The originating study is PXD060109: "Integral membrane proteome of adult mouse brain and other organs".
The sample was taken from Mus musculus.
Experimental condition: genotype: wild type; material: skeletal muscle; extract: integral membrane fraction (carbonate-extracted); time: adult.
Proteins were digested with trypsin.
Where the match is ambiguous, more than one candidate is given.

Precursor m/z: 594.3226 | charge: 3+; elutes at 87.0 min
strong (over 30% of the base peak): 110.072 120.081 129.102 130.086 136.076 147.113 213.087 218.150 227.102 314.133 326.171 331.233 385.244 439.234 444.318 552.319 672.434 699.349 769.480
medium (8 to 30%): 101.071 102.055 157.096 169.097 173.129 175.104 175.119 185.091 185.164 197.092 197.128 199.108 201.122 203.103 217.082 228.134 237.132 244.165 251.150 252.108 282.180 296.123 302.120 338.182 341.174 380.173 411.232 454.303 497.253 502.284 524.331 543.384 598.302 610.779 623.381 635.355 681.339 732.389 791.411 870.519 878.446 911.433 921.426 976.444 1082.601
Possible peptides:
1) TTVHIM(+15.99)PDTPEVILAK	99%
Elemental formula: C79H133N19O25S
Calculated monoisotopic mass: 1779.9441 Da
Precursor error: +1.1 ppm
Bond coverage: 12 of 15
From protein: Nebulin (Neb, A0A571BF58)
Residues: 2727-2742
Protein's organism: Mus musculus
Precursor neutral mass: 1779.946 Da
Explained peaks: y7 (769.480), b6 (699.349), y1-18 (129.102), y7^2+ (385.244), int(PD) (213.087), imm(H) (110.072), y1-17 (130.086), b5 (552.319), y1 (147.113), int(PE) (227.102), b4 (439.234), int(PEV) (326.171), y3 (331.233), int(PDT) (314.133), y6 (672.434), y4 (444.318), y2 (218.150), y5 (543.384), int(TP) (199.108), b2-18 (185.091), b2 (203.103), y2-17 (201.122), int(VHIM(+15.99)) (497.253), y10 (1082.601), b6-18 (681.339), y8 (870.519), b8 (911.433), int(HI) (251.150), int(PDT-18) (296.123), b6-18^2+ (341.174), b6-64 (635.355), int(DT) (217.082), int(TVH) (338.182), a4 (411.232), b11-18^2+ (610.779), imm(E) (102.055)